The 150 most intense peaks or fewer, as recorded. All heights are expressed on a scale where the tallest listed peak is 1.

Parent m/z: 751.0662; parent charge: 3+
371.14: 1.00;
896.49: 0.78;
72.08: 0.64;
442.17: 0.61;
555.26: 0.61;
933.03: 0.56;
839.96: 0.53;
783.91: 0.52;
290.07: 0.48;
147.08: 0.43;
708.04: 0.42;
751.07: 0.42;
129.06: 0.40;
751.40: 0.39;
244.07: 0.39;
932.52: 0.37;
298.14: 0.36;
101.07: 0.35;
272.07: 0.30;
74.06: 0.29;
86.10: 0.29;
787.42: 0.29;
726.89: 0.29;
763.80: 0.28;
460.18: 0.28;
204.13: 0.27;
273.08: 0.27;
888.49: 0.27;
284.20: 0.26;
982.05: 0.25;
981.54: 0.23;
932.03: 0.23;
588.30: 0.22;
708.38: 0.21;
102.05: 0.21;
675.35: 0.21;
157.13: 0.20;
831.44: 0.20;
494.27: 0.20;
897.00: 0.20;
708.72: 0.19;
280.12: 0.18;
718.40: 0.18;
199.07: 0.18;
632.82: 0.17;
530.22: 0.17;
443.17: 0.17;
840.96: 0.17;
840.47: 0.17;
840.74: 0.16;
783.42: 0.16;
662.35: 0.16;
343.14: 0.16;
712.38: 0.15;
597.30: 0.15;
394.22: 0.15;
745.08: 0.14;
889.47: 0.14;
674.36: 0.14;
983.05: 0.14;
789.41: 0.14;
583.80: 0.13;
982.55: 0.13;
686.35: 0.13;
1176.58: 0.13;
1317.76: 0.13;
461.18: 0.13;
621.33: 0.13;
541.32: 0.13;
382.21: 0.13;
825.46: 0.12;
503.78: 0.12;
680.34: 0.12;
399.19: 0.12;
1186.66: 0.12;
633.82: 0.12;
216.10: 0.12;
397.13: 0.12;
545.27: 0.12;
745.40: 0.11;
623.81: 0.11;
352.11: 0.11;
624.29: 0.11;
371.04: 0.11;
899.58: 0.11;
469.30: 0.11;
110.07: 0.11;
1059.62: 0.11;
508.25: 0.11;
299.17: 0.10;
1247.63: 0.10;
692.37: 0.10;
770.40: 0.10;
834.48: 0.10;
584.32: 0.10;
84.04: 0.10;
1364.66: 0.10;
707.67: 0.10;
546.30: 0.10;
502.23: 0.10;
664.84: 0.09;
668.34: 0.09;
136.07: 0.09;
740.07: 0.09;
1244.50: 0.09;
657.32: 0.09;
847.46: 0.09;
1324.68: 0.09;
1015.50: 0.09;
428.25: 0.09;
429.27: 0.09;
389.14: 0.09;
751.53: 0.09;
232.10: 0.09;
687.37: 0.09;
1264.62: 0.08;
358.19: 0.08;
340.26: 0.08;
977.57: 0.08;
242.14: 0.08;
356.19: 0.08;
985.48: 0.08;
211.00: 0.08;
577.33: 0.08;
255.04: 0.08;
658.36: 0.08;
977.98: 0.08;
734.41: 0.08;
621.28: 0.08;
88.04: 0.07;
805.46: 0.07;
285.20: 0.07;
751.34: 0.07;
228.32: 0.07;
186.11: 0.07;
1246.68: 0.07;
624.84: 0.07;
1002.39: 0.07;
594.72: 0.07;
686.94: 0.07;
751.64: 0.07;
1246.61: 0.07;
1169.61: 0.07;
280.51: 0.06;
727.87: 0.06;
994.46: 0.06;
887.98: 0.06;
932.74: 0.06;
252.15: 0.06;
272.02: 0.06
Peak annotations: 204.13 = y2 +GK; 674.36 = y6; 787.42 = y7 +L; 394.22 = y7 2+; 888.49 = y8 +T; 494.27 = y9 2+ +V; 1186.66 = y12 +GAA; 662.35 = y13 2+ +H; 726.89 = y14 2+ +E; 783.42 = y15 2+ +L; 839.96 = y16 2+ +L; 896.49 = y17 2+ +L; 932.03 = y18 2+ +A; 981.54 = y19 2+ +V; 290.07 = b2 +EC[+57.0215]; 460.18 = b4 +VA; 686.35 = b6 +LL; 597.30 = b11 2+; 1264.62 = b12 +A; 632.82 = b12 2+; 789.41 = b15 2+ +VTL; 657.32 = y6-NH3; 770.40 = y7-NH3; 1169.61 = y12-NH3; 831.44 = y16-NH3 2+; 887.98 = y17-NH3 2+; 272.07 = b2-H2O; 371.14 = b3-H2O; 442.17 = b4-H2O; 555.26 = b5-H2O; 668.34 = b6-H2O; 588.30 = b11-H2O 2+; 1246.61 = b12-H2O; 623.81 = b12-H2O 2+; 658.36 = a6; 745.40 = parent-NH3 3+; 284.20 = VAL internal; 469.30 = LLLE internal; 72.08 = imm(V); 84.04 = imm(E-H2O); 86.10 = imm(L/I); 110.07 = imm(H); 443.17 = b4-H2O isotope; 461.18 = b4 isotope; 840.47 = y16 2+ isotope; 840.96 = y16 2+ 2nd isotope; 897.00 = y17 2+ isotope; 982.05 = y19 2+ isotope; 982.55 = y19 2+ 2nd isotope; 983.05 = y19 2+ 3rd isotope
Proposed peptides: {"EC[+57.0215]VALLLEHGAAVTLQNLDGK": "99%"}
Molecular formula: C97H163N27O32S | Calculated monoisotopic mass: 2250.1678 Da | Bonds covered: 14 of 20 | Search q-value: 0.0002 | Protein: Ankyrin repeat domain-containing protein 2 (L484_013768, W9QLS3) | Position in protein: 386-406 | Precursor neutral mass: 2250.177 Da

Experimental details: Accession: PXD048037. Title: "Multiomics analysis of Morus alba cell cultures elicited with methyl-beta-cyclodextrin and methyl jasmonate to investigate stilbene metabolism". Organism(s): Morus alba. Peptides were produced with trypsin as the protease. Fragmentation by CID; spectra measured on 6550 iFunnel Q-TOF LC/MS.